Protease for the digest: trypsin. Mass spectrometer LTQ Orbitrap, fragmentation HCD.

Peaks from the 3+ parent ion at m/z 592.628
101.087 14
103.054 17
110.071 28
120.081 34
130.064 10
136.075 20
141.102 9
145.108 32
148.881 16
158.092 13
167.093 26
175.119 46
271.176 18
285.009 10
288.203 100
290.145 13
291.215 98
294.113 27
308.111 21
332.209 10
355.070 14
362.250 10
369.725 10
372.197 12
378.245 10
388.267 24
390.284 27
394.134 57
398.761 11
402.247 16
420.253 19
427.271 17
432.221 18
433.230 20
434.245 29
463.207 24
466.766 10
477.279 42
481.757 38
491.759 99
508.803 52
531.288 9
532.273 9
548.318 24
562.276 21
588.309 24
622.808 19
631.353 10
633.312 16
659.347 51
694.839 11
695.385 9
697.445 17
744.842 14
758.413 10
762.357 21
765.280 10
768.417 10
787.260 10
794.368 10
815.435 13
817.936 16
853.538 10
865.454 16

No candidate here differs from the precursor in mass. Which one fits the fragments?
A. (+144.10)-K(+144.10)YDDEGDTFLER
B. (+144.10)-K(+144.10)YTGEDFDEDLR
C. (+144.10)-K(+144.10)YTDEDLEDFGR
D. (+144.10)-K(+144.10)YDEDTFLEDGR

(+144.10)-K(+144.10)YTGEDFDEDLR, candidate B.

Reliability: 0.99
Labelled peaks:
- Imm-F, 120.081
- Imm-Y, 136.075
- intact tag, 145.108
- y1-NH3, 158.092
- y1, 175.119
- y2-NH3, 271.176
- y2, 288.203
- b3-H2O^2, 332.209
- b4^2, 369.725
- b5^2, 434.245
- b6^2, 491.759
- y4, 532.273
- b8^2, 622.808
- b10^2, 744.842
- y6, 794.368